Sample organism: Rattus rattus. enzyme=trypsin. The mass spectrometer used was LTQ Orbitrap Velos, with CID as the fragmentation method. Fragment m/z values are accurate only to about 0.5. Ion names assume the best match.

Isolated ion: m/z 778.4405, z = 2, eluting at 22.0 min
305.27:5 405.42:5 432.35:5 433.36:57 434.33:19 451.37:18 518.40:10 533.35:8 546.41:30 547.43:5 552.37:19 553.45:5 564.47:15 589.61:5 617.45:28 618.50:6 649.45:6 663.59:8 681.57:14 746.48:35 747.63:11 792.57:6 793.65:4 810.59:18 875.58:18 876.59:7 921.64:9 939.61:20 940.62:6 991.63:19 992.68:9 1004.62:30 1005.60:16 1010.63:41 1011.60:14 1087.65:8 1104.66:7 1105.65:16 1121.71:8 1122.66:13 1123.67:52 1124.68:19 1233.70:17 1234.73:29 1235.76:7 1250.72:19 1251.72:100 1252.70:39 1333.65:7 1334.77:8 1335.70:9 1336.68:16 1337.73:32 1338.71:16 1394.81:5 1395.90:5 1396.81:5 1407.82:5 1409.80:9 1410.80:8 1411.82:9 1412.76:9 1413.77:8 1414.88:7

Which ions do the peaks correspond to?
a1 (405.42), b1 (433.36), y1 (451.37), a2 (518.40), b2 (546.41), b2 iso1 (547.43), y2 (552.37), y2 iso1 (553.45), a3 (589.61), b3 (617.45), b3 iso1 (618.50), y3 (681.57), b4 (746.48), b4 iso1 (747.63), y4-H2O (792.57), y4 (810.59), b5 (875.58), b5 iso1 (876.59), y5-H2O (921.64), y5 (939.61), y5 iso1 (940.62), b6 (1004.62), b6 iso1 (1005.60), y6 (1010.63), y6 iso1 (1011.60), b7-H2O (1087.65), b7 (1105.65), y7 (1123.67), y7 iso1 (1124.68)

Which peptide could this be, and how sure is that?
1. [iTRAQ8plex]-QLAEEETK[iTRAQ8plex] | very high, 99%

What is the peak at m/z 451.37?
m/z 451.37 represents y1, namely the last residue (K), charge 1+.